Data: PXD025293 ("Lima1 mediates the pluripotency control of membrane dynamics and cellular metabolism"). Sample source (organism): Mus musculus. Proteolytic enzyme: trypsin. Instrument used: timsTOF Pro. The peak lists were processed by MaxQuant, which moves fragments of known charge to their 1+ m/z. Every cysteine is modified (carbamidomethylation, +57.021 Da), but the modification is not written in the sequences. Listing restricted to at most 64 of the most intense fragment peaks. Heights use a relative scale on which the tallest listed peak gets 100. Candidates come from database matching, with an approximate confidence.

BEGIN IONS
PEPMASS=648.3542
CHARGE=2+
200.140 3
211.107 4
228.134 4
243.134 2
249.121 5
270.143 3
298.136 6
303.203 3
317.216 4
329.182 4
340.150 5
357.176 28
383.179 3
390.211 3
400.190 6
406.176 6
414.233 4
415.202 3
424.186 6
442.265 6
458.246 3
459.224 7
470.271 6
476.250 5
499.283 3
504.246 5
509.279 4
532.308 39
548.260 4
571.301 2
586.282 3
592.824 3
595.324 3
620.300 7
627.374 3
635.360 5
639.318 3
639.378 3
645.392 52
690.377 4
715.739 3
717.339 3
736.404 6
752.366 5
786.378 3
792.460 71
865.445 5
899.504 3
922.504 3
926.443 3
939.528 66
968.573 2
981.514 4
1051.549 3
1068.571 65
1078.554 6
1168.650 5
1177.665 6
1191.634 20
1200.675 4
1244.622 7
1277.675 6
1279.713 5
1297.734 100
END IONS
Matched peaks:
| m/z | ion |
|---|---|
| 317.216 | y3 |
| 532.308 | y5 |
| 645.392 | y6 |
| 792.460 | y7 |
| 939.528 | y8 |
| 470.271 | y8(2+) |
| 1068.571 | y9 |
| 228.134 | b2 |
| 357.176 | b3 |
| 504.246 | b4 |
| 865.445 | b7 |
| 414.233 | y4-17 |
| 922.504 | y8-17 |
| 1051.549 | y9-17 |
| 211.107 | b2-17 |
| 340.150 | b3-17 |
| 200.140 | a2 |
| 329.182 | a3 |
| 476.250 | a4 |
| 243.134 | internal LE |
| 406.176 | internal EFF-18 |
| 424.186 | internal EFF |
| 442.265 | internal LTNL |
| 509.279 | internal FFLT |
Leading candidate: NLEFFLTNLGK
Confidence in the match: near certain
Modifications: none | Formula: C61H94N14O17 | Theoretical neutral mass: 1294.6921 Da | Mass error: +1.3 ppm | Intensity explained: 59% | Bond coverage: 7 of 10 | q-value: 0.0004 | Species: Mus musculus